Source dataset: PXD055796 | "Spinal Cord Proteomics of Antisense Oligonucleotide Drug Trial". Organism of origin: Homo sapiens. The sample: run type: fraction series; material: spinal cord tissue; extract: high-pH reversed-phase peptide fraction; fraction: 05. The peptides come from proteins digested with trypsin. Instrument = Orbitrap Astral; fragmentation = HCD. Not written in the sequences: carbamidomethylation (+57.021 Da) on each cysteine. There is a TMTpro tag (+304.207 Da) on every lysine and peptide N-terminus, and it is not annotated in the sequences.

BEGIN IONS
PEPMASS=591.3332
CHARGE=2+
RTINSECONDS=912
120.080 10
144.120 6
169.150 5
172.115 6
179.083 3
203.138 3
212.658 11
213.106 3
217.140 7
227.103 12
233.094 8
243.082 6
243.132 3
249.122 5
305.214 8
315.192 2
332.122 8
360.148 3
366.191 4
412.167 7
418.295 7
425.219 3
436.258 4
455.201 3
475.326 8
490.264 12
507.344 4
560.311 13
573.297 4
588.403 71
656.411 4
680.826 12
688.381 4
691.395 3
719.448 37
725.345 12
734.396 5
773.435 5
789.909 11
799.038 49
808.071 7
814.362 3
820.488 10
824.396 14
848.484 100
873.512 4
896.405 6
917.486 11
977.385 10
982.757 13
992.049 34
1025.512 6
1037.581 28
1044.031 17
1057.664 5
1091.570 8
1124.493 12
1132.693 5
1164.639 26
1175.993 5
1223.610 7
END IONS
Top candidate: LGLMEMIA
Confidence in the match: 98%
Modifications: only the fixed ones
Molecular formula: C46[13C]7H93N9[15N]2O14S2
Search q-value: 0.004
Order taken from the database: I7-A8
Peak assignments: 203.138 (y2) | 418.295 (b1) | 475.326 (b2) | 588.403 (b3) | 719.448 (b4) | 848.484 (b5) | 820.488 (a5) | 305.214 (tag ion)